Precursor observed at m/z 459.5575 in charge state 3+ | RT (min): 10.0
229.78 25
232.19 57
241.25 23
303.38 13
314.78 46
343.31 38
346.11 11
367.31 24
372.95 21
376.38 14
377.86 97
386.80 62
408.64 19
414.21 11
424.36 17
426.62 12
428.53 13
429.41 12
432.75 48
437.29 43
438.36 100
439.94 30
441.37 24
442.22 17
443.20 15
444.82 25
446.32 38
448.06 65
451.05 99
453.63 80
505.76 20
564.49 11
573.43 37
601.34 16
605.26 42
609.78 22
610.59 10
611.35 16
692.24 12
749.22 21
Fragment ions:
- y(2) +GR, 232.19
- y(4) 2+ +PE, 229.78
- y(5) +F, 605.26
- y(5) 2+, 303.38
- y(6) +S, 692.24
- y(7) +G, 749.22
- y(9) 2+ +NM[Oxidation], 505.76
- b(1) +[TMT6plex]-H, 367.31
- b(2) 2+ +N, 241.25
- b(3) 2+ +M[Oxidation], 314.78
- b(4) 2+ +G, 343.31
- b(5) 2+ +S, 386.80
- b(8) 2+ +FPE, 573.43
- b(3)-NH3, 611.35
- b(8)-H2O 2+, 564.49
- prec-H2O 3+, 453.63
Sequence: [TMT6plex]-HNM[Oxidation]GSFPEGR - confident, 99%
Calculated monoisotopic mass: 1375.6506 Da; Share of listed intensity explained: 40%; Species: Homo sapiens; Neutral mass: 1375.651 Da; Stretches of unproven order: P7-E8, G9-R10

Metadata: The biological material was derived from Homo sapiens. Experimental condition: run type: fraction series; material: hiPSC-derived pancreatic endocrine cells and adult pancreatic islets (mixed in TMT pool); extract: basic pH reversed-phase peptide fraction. The proteins were cleaved with trypsin. The measurements used Orbitrap Fusion as the mass spectrometer and CID for fragmentation. Low-resolution MS/MS; allow 0.5 m/z on fragment masses.